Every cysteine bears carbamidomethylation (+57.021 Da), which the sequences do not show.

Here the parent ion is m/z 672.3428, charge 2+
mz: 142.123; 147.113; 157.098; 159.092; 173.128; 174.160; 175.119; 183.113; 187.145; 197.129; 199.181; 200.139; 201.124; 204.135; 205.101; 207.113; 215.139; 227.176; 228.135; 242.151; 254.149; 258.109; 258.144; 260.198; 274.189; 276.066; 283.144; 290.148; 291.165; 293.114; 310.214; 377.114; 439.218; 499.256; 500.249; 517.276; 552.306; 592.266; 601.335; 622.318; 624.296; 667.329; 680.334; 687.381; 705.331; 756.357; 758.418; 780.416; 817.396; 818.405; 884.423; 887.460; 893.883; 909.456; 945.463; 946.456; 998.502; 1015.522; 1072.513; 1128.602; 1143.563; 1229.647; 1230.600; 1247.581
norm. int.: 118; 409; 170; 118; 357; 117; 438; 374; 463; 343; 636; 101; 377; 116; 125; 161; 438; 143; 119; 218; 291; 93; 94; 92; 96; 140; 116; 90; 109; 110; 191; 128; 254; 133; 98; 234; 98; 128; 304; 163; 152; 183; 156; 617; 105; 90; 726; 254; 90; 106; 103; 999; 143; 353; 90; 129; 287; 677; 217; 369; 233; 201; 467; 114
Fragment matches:
147.113,y1 +K
439.218,y3 +YE
552.306,y4 +I
667.329,y5 +D
780.416,y6 +L
909.456,y7 +E
1072.513,y8 +Y
1143.563,y9 +A
1230.600,y10 +S
201.124,b2 +IS
258.144,y2-H2O
183.113,b2-H2O
254.149,b3-H2O
887.460,b8-H2O
173.128,a2
Proposed sequence: ISAYELDIYEK (very strong)
Modified residues: none
Elemental formula: C62H94N12O21
Monoisotopic mass: 1342.6656 Da
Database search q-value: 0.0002
Neutral mass: 1342.671 Da
Order taken from the database: Y9-E10

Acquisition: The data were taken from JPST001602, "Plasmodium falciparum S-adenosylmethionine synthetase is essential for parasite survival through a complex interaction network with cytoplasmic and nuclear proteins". Recorded for this sample: organism: Plasmodium falciparum; strain: NF54; extract: streptavidin pull-down of biotinylated proteins; method: nanoLC-MS/MS Orbitrap Exploris 480 DDA positive mode. Proteins were cut into peptides with trypsin. Ion dissociation was performed by HCD.